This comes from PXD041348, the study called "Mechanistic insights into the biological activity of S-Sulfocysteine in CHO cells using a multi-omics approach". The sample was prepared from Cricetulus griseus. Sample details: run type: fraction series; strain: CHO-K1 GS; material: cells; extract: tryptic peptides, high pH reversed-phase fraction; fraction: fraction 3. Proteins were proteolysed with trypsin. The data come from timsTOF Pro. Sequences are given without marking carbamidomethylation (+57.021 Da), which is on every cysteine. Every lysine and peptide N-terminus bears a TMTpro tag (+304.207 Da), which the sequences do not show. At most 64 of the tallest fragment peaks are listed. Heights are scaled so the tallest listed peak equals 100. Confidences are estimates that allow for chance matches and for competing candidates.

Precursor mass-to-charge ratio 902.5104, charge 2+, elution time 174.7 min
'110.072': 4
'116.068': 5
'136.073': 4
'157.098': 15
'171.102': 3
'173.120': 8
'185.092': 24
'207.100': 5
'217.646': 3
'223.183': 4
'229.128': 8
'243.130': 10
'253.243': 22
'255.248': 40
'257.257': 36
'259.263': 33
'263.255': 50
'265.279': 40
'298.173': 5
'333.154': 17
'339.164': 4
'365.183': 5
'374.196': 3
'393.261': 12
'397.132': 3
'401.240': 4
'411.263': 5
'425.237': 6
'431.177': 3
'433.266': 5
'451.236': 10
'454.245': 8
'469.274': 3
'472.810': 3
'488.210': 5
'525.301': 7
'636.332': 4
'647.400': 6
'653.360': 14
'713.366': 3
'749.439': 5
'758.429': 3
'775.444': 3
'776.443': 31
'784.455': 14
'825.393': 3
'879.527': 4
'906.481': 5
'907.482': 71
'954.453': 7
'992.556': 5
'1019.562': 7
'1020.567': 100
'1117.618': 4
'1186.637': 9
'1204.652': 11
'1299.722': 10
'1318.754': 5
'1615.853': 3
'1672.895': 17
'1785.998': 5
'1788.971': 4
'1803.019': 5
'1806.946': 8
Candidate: QLTEMLPSILNQL
Confidence: firm
Modifications: only the fixed ones
Formula: C74[13C]7H139N17[15N]2O24S
Mass error: -4.1 ppm
Intensity explained: 39%
Backbone bonds with an ion: 8 of 12
Measured neutral mass: 1803.006 Da
Peptide ends: one end was not made by the enzyme
Order taken from the database: L2-T3, N11-L13
Annotated peaks:
'110.072': 4 <unassigned>
'116.068': 5 <unassigned>
'136.073': 4 <unassigned>
'157.098': 15 <unassigned>
'171.102': 3 <unassigned>
'173.120': 8 <unassigned>
'185.092': 24 <unassigned>
'207.100': 5 <unassigned>
'217.646': 3 <unassigned>
'223.183': 4 <unassigned>
'229.128': 8 <unassigned>
'243.130': 10 <y2-NH3+>
'253.243': 22 <unassigned>
'255.248': 40 <unassigned>
'257.257': 36 <unassigned>
'259.263': 33 <unassigned>
'263.255': 50 <unassigned>
'265.279': 40 <unassigned>
'298.173': 5 <LPS internal>
'333.154': 17 <unassigned>
'339.164': 4 <unassigned>
'365.183': 5 <unassigned>
'374.196': 3 <y3+>
'393.261': 12 <unassigned>
'397.132': 3 <unassigned>
'401.240': 4 <unassigned>
'411.263': 5 <unassigned>
'425.237': 6 <unassigned>
'431.177': 3 <unassigned>
'433.266': 5 <b1+>
'451.236': 10 <unassigned>
'454.245': 8 <unassigned>
'469.274': 3 <y4-H2O+>
'472.810': 3 <unassigned>
'488.210': 5 <unassigned>
'525.301': 7 <PSILN internal>
'636.332': 4 <unassigned>
'647.400': 6 <b3+>
'653.360': 14 <PSILNQ internal>
'713.366': 3 <unassigned>
'749.439': 5 <unassigned>
'758.429': 3 <b4-H2O+>
'775.444': 3 <unassigned>
'776.443': 31 <b4+>
'784.455': 14 <y7+>
'825.393': 3 <unassigned>
'879.527': 4 <y8-H2O+>
'906.481': 5 <unassigned>
'907.482': 71 <b5+>
'954.453': 7 <unassigned>
'992.556': 5 <unassigned>
'1019.562': 7 <unassigned>
'1020.567': 100 <b6+>
'1117.618': 4 <b7+>
'1186.637': 9 <b8-H2O+>
'1204.652': 11 <b8+>
'1299.722': 10 <b9-H2O+>
'1318.754': 5 <unassigned>
'1615.853': 3 <unassigned>
'1672.895': 17 <unassigned>
'1785.998': 5 <unassigned>
'1788.971': 4 <unassigned>
'1803.019': 5 <unassigned>
'1806.946': 8 <unassigned>